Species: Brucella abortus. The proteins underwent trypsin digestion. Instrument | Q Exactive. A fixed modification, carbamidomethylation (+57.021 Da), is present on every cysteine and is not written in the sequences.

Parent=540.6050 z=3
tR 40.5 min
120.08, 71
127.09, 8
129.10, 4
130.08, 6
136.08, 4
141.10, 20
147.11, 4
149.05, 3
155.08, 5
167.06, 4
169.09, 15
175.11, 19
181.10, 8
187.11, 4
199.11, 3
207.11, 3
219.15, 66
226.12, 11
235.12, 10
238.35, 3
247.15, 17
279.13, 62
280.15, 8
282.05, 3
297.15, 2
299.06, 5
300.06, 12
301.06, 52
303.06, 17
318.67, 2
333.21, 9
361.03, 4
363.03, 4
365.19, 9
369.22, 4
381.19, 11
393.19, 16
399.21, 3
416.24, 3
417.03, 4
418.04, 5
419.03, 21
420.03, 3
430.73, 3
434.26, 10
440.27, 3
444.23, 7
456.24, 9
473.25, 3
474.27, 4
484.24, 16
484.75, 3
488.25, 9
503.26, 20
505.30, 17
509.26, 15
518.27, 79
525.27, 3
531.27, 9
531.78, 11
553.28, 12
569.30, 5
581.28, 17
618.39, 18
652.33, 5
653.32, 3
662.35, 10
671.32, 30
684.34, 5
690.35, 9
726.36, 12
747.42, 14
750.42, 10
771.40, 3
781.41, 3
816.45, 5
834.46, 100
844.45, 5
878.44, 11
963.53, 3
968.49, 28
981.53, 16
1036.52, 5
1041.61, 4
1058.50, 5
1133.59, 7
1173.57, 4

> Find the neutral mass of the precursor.
1618.793 Da. Working: subtract the proton mass 1.00728 from the m/z, then multiply by 3.

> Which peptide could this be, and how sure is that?
APGAFAHPTVPSAHPY
Probability: 99%
Lower-ranked matches: none in contention

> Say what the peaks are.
{"y2": 279.13, "y6": 671.32, "y9": 968.49, "y9++": 484.75, "y10++": 553.28, "y14++": 726.36, "b3": 226.12, "b4": 297.15, "b5": 444.23, "b7": 652.33, "b12": 1133.59, "y12-H2O++": 653.32, "a2": 141.10, "internal PSAH": 393.19, "internal PGAFAH": 581.28, "imm. F": 120.08, "imm. Y": 136.08}

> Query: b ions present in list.
b3, b4, b5, b7 and b12.

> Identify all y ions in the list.
y2, y6, y9, y10 and y14.